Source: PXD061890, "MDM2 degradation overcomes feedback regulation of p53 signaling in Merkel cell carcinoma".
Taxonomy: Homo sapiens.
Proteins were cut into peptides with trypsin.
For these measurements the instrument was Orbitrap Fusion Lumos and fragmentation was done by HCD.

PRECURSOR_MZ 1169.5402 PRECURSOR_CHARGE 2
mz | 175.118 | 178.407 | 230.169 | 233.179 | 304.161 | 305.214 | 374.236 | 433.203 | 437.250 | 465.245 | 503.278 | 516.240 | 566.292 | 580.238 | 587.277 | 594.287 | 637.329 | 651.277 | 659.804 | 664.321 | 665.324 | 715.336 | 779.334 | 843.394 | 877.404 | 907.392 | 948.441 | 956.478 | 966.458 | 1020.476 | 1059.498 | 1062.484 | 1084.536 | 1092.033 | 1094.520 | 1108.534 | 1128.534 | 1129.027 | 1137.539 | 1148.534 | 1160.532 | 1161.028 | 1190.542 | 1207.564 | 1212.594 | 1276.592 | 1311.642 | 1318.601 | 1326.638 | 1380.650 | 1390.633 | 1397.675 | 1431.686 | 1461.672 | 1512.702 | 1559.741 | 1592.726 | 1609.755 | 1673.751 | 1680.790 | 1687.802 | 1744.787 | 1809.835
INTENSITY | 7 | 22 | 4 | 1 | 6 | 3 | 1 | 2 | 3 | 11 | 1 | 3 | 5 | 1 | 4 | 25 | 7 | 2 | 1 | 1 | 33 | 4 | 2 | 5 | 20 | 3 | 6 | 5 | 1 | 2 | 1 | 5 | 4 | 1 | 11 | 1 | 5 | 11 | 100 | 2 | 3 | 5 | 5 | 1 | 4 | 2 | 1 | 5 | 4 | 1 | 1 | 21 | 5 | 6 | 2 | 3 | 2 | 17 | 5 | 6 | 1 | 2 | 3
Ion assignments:
175.12: y(1)
304.16: y(2)
433.20: y(3)
580.24: y(4)
651.28: y(5)
779.33: y(6)
907.39: y(7)
1020.48: y(8)
1148.53: y(9)
1276.59: y(10)
1390.63: y(11)
1461.67: y(12)
1673.75: y(14)
1744.79: y(15)
465.25: b(1)
594.29: b(2)
665.32: b(3)
877.40: b(5)
948.44: b(6)
1062.48: b(7)
1190.54: b(8)
1318.60: b(9)
1431.69: b(10)
1559.74: b(11)
1687.80: b(12)
516.24: y(4)-CH4SO
587.28: y(5)-CH4SO
715.34: y(6)-CH4SO
843.39: y(7)-CH4SO
956.48: y(8)-CH4SO
1084.54: y(9)-CH4SO
1212.59: y(10)-CH4SO
1326.64: y(11)-CH4SO
1397.68: y(12)-CH4SO
1512.70: y(13)-CH4SO
1609.76: y(14)-CH4SO
1680.79: y(15)-CH4SO
1809.84: y(16)-CH4SO
437.25: a(1)
566.29: a(2)
637.33: a(3)
1137.54: p-CH4SO²⁺
1160.53: p-H2O²⁺
1161.03: p-NH3²⁺
305.21: intact tag
First choice: [TMTpro]-C[Carbamidomethyl]EAPDANQQLQQAM[Oxidation]EER
How sure: 0.99
Chemical formula: C87[13C]7H153N27[15N]2O36S2
Monoisotopic mass: 2337.0650 Da
Matched intensity: 84%
Backbone bonds with an ion: 15 of 16
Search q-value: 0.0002
Protein match: Golgin subfamily A member 2 (GOLGA2, Q08379)
Organism: Homo sapiens
Observed mass: 2337.066 Da
Order not fixed by the main ion series: P4-D5